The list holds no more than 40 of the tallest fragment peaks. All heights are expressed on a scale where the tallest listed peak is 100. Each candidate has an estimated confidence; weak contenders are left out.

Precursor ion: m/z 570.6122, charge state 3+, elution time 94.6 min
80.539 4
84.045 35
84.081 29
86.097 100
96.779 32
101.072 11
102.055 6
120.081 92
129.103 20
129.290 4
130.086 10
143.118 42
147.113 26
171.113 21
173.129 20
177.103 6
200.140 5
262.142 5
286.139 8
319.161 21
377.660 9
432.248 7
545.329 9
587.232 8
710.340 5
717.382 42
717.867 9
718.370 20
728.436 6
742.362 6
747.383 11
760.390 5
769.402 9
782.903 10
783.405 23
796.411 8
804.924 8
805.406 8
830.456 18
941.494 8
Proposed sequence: EETSTGFQLGDLIGDK, high
Modifications: none
Matched intensity: 72%
Organism: Bacillus subtilis
Measured neutral mass: 1708.815 Da
Order not fixed by the main ion series: E1-Q8, G10-D11
What each peak is: imm(L/I) 86.097 | imm(F) 120.081 | int. LG-CO 143.118 | y7 717.382 | imm(E-H2O) 84.045 | imm(K-NH3) 84.081 | y1 147.113 | y3 319.161 | int. LG 171.113 | y1-H2O 129.103 | y8 830.456 | imm(Q) 101.072 | y1-NH3 130.086 | y14-NH3^2 717.867 | y5 545.329 | int. LGD 286.139 | y9-NH3 941.494 | b6-H2O 587.232 | y4 432.248 | a1 102.055 | y2 262.142

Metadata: The study's record names Escherichia coli and Bacillus subtilis subsp. subtilis 6051-HGW. Benchmark for protein-based stable isotope probing: Escherichia coli and Bacillus subtilis pure cultures were grown to saturation labeling with glucose in which 0 to 10% was replaced by single-carbon labeled 13C2 glucose (eight levels, triplicate cultures). Proteomes were measured to test algorithms estimating 13C content of peptides. Conditions of this sample: strain: ATCC 6051; material: cells; medium: Bacillus minimal medium with glucose; treatment: glucose-2-13C labeling; dose: 0% 13C2 glucose (natural abundance). Protease for the digest: trypsin. Instrument used: Q Exactive Plus. Fragmentation used: HCD.